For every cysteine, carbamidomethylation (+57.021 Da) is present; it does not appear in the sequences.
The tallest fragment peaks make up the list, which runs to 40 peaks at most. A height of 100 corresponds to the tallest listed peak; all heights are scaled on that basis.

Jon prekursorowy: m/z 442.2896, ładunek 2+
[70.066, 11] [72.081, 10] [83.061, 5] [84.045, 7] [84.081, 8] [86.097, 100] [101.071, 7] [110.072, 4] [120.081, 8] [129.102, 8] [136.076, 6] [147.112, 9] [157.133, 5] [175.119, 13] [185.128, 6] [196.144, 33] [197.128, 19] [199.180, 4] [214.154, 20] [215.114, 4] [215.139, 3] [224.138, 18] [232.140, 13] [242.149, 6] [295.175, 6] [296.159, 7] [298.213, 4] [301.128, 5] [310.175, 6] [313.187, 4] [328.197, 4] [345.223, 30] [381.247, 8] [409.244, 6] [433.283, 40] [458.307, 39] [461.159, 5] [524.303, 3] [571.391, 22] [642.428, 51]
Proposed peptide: QLALLLGR
Conf.: confident, 99%
Modifications: none
Chemical formula: C40H74N12O10
Error: -0.5 ppm
Intensity explained: 72%
Cleavages seen: 6 of 7
Measured neutral mass: 882.565 Da
Residues whose order the peaks leave open: Q1-L2
Peak labels: 84.045: Imm-Q-NH3, 86.097: Imm-L/I, 101.071: a1, 157.133: internal LA-CO, 175.119: y1, 185.128: internal LA, 214.154: a2, 215.114: y2-NH3, 224.138: b2-H2O, 232.140: y2, 242.149: b2, 295.175: b3-H2O, 296.159: b3-NH3, 298.213: internal LAL, 313.187: b3, 328.197: y3-NH3, 345.223: y3, 409.244: b4-NH3, 433.283: parent-H2O++, 458.307: y4, 571.391: y5, 642.428: y6

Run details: Source species: Toxoplasma gondii GT1. The proteins had been digested by trypsin. The measurements were made on Q Exactive Plus.